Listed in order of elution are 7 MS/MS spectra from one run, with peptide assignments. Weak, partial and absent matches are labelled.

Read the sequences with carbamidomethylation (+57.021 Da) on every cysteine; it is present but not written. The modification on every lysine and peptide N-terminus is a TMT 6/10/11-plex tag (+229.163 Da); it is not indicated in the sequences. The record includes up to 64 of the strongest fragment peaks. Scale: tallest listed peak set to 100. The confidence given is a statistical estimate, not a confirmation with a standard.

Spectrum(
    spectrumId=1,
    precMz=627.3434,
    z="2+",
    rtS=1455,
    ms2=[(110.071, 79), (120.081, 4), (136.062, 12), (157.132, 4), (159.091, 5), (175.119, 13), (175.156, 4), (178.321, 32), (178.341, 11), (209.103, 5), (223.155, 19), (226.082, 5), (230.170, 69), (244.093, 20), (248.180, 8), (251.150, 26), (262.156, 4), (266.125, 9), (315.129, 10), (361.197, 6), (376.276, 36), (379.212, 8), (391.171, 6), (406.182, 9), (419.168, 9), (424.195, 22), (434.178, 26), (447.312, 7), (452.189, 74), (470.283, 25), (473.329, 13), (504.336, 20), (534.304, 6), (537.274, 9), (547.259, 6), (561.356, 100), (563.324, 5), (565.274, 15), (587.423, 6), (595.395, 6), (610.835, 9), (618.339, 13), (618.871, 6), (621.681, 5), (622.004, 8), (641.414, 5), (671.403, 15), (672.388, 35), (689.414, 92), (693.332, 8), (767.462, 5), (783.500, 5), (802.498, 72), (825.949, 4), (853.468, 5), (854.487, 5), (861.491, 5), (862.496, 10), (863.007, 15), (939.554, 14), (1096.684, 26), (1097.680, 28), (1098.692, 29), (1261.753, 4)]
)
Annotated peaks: none
Shortlist: not identified

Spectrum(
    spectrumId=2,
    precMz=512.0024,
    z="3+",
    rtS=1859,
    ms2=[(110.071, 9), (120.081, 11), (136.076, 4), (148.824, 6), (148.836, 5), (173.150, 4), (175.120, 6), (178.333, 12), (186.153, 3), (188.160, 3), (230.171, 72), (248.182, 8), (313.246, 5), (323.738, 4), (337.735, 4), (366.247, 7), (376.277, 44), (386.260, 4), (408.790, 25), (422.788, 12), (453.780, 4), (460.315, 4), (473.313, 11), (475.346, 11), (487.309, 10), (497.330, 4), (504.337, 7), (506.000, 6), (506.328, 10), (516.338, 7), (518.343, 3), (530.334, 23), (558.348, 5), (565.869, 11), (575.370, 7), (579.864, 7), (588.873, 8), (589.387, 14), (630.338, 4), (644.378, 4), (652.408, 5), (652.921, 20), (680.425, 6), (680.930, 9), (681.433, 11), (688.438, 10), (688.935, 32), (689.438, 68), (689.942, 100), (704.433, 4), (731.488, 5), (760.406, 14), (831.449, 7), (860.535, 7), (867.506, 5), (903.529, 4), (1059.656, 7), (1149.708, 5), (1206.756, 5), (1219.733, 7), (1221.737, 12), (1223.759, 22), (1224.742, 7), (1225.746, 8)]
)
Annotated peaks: none
Shortlist: unidentified

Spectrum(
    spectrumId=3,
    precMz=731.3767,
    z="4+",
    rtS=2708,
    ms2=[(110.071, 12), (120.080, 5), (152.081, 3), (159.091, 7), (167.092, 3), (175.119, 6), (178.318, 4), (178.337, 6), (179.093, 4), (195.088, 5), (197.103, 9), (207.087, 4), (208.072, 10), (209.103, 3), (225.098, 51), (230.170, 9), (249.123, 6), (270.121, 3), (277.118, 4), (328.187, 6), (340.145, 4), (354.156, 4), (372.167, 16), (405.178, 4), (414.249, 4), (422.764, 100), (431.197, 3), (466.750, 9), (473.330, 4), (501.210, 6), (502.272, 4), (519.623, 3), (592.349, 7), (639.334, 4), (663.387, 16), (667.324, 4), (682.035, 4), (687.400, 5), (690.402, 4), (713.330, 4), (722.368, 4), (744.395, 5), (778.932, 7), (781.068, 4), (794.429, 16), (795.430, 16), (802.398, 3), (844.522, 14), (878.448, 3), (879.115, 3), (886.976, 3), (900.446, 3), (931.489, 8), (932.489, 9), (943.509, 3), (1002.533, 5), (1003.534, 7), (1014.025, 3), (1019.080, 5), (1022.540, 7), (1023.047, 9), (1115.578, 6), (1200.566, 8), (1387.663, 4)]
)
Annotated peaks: none
Shortlist: unknown

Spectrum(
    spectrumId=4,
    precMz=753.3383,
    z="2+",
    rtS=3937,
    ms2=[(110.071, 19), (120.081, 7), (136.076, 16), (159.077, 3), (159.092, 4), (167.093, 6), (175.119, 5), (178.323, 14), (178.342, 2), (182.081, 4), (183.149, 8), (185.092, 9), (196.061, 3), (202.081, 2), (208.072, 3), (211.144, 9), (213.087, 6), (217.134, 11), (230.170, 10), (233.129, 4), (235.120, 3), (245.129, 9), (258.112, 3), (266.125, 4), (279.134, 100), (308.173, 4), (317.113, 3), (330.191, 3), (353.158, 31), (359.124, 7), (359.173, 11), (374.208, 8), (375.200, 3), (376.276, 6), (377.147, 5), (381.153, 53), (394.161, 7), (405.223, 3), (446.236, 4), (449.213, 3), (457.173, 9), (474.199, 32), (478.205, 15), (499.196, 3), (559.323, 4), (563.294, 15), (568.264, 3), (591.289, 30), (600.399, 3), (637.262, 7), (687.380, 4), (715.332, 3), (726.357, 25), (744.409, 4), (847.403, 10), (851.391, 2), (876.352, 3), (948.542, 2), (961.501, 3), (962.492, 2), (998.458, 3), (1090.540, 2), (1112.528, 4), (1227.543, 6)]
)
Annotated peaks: none
Shortlist: unknown

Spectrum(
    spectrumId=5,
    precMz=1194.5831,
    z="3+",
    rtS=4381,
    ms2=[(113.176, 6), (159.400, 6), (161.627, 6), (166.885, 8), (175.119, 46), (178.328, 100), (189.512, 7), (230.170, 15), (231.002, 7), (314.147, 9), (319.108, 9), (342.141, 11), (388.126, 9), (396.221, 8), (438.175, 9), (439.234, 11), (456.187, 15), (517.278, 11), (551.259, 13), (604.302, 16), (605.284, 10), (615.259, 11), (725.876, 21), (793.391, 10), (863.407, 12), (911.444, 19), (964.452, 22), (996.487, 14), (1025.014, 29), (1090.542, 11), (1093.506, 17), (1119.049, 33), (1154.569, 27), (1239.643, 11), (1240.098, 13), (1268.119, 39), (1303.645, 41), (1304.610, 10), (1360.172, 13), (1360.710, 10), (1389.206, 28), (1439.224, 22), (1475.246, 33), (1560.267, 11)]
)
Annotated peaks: none
Shortlist: no peptide assigned

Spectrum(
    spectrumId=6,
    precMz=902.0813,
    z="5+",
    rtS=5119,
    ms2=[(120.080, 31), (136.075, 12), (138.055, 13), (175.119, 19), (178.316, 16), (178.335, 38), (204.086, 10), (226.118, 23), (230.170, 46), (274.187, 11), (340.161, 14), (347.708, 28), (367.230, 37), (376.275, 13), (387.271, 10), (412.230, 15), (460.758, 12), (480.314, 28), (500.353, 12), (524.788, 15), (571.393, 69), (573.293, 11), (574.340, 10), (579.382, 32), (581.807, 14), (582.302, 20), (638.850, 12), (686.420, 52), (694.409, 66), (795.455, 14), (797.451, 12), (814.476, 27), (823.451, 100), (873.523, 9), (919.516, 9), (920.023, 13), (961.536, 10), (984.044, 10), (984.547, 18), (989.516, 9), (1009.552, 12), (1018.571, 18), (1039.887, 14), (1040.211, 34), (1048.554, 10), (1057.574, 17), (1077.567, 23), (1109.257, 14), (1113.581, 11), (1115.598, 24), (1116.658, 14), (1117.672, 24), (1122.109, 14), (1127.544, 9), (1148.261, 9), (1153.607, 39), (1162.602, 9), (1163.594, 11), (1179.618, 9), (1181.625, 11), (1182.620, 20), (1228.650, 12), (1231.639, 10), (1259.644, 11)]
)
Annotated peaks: none
Shortlist: no reliable match

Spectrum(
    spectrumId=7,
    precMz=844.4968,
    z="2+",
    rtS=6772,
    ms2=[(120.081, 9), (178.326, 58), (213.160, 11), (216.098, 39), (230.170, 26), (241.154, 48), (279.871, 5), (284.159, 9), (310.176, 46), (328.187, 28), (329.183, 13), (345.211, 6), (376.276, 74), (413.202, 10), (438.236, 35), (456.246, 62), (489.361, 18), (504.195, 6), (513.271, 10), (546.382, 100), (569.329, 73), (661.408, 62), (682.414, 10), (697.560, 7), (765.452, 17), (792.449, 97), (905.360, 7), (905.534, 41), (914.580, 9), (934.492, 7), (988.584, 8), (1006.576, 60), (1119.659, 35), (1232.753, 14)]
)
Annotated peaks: none
Shortlist: no confident match

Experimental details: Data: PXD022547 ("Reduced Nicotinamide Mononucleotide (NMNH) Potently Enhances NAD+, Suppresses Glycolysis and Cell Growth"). Source organism: Homo sapiens. Conditions of this sample: material: cultured cells. enzyme=trypsin. Acquired on Orbitrap Fusion Lumos with HCD.